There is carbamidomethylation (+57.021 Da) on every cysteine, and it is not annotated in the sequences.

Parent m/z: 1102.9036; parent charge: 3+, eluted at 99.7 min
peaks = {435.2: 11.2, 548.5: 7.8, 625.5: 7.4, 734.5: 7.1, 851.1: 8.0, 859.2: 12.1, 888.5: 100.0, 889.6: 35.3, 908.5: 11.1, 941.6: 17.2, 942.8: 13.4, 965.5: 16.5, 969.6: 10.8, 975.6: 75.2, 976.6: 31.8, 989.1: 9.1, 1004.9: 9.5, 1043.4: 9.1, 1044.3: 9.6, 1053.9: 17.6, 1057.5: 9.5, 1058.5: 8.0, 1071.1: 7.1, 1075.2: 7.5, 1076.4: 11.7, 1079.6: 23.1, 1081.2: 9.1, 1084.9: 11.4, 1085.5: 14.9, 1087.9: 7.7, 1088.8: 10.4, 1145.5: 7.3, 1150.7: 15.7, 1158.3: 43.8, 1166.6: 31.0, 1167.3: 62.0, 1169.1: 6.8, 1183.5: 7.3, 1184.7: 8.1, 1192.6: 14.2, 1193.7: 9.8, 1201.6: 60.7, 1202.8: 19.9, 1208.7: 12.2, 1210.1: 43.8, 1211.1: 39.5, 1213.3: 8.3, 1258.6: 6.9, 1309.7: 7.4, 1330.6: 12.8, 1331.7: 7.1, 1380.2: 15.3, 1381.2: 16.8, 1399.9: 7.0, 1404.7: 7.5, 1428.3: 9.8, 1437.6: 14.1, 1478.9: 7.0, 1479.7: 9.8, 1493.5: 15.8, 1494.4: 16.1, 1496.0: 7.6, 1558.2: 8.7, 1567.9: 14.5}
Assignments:
435.2	y3 +IFR
548.5	y4 +I
734.5	y6 +SV
888.5	y8 +PG
975.6	y9 +S
1088.8	y10 +L
1478.9	y13 +FEN
1166.6	b21^2+
1210.1	b22^2+ +S
1258.6	b23^2+ +P
1330.6	b25^2+ +GS
1380.2	b26^2+ +V
1493.5	b28^2+ +II
1184.7	y11-18
1044.3	b19-18^2+
1201.6	b22-18^2+ or b22-17^2+
889.6	y8 isotope
976.6	y9 isotope
Best hit: QAGVATKGPNEYIQEIEFENLSPGSVIIFR - 0.90
Calculated mass: 3305.6932 Da; Error: -1.3 ppm; Share of listed intensity explained: 44%; Backbone bonds with an ion: 10 of 29; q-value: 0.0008; Protein match: Glycogen debranching enzyme (Agl, F8VPN4)

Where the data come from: The biological source of the sample is Mus musculus. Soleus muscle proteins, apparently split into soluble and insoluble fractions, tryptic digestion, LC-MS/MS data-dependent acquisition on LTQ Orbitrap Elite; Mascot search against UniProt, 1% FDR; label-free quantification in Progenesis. Peptides were produced with trypsin as the protease. The measurements used LTQ Orbitrap Elite as the mass spectrometer and CID for fragmentation. Low-resolution MS/MS; allow 0.5 m/z on fragment masses.